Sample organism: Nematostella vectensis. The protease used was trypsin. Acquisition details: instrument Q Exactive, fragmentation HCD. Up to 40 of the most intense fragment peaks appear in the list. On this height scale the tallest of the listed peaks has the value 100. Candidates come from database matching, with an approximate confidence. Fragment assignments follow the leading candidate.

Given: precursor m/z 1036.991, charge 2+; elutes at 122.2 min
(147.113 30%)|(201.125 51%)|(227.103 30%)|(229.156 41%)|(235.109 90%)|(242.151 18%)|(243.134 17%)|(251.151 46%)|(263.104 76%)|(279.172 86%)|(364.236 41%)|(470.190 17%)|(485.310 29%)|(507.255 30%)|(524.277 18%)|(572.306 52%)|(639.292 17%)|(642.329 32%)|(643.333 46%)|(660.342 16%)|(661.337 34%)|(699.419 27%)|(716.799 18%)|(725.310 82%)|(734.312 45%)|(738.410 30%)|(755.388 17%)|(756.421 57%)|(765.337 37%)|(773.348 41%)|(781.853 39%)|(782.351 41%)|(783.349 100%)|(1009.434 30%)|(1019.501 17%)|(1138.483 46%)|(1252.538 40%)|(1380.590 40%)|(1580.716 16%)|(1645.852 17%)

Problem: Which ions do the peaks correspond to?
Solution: 201.125 internal SL, 227.103 internal PE, 235.109 internal DF-CO, 251.151 b2, 263.104 internal DF, 279.172 y2, 364.236 b3, 470.190 internal PEEN, 639.292 b5, 725.310 b13-H2O(2+), 734.312 b13(2+), 765.337 b7-H2O, 781.853 b14-H2O(2+), 782.351 b14-NH3(2+), 783.349 b7, 1009.434 b9, 1138.483 b10, 1252.538 b11, 1380.590 b12, 1580.716 b14

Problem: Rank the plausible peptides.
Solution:
#1 IHIC[Carbamidomethyl]DGSPEENQSLVDFL, probability 99%

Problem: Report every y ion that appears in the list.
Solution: y2.

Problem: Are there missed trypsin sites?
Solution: No missed sites.

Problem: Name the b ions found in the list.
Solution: b2, b3, b5, b7, b9, b10, b11, b12, b13 and b14.